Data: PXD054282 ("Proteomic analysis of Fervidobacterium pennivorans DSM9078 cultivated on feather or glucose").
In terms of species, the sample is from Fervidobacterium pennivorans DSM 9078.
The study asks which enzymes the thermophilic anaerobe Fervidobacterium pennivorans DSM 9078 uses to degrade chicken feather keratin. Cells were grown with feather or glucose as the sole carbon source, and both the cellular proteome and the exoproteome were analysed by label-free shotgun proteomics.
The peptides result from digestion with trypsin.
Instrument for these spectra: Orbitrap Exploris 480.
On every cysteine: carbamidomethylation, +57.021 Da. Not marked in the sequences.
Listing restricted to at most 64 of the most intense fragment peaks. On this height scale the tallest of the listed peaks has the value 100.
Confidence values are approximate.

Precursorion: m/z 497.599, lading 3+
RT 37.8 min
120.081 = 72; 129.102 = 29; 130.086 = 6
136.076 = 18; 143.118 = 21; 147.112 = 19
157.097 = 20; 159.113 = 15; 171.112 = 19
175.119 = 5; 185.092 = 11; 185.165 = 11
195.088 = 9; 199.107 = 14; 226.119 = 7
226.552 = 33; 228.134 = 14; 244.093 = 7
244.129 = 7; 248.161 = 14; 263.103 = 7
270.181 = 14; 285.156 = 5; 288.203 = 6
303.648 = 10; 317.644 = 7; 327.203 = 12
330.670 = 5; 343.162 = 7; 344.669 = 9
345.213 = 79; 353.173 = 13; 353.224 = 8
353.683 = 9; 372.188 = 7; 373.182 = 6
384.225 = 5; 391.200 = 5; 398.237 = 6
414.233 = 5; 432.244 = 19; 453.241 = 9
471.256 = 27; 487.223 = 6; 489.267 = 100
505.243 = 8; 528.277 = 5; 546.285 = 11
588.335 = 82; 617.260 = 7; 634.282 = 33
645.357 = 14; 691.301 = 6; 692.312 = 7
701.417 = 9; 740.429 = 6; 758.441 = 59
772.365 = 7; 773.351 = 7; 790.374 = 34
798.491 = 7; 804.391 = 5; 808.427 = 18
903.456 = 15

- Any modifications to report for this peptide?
  No, none.

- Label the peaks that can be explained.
  489.267: y5
588.335: y6
345.213: y3
120.081: imm F
758.441: y8
790.374: b7
634.282: b5
129.102: y1-18
471.256: y5-18
143.118: int GL-28
157.097: int VG
432.244: y4
147.112: y1
171.112: int GL
903.456: b8
270.181: int VGL
199.107: int PT
248.161: y2
327.203: y3-18
185.092: int SP
701.417: y7
505.243: b4
244.093: int NE
617.260: b5-17
372.188: int KNE
773.351: b7-17
317.644: b5^2
244.129: int DK
343.162: int NEV
263.103: b2
772.365: b7-18
130.086: y1-17
740.429: y8-18
487.223: b4-18
373.182: b3-18
414.233: y4-18
391.200: b3

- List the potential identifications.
  FDKNEVGLVGSPTK
Confidence: almost certain
Runners-up: nothing close

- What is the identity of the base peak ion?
  m/z: 489.267 | Ion: y5 | Description: the last 5 residues (GSPTK), charge 1+